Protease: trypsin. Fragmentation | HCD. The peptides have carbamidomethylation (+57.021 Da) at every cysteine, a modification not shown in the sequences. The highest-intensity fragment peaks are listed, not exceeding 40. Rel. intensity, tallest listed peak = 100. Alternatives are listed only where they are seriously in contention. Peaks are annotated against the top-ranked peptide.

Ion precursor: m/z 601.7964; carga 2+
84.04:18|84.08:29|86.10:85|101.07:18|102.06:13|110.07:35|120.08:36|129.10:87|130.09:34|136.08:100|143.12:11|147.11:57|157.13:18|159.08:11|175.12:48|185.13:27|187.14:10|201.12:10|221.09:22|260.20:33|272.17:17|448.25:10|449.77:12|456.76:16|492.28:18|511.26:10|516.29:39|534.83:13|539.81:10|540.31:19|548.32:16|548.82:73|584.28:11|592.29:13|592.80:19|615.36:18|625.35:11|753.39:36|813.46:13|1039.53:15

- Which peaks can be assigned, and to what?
  84.04,Q-NH3 immonium
84.08,K-NH3 immonium
86.10,L/I immonium
101.07,Q immonium
129.10,y(1)-H2O
130.09,y(1)-NH3
136.08,Y immonium
147.11,y(1)
221.09,b(2)
260.20,y(2)
511.26,y(9)-H2O(2+)
592.80,parent-H2O(2+)
753.39,y(6)
1039.53,y(9)

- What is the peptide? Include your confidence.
    YGTQGCYLLK [very strong]

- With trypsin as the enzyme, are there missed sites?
  No.

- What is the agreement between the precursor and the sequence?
  Using the theoretical m/z of 601.7973, one obtains an error of -1.6 ppm.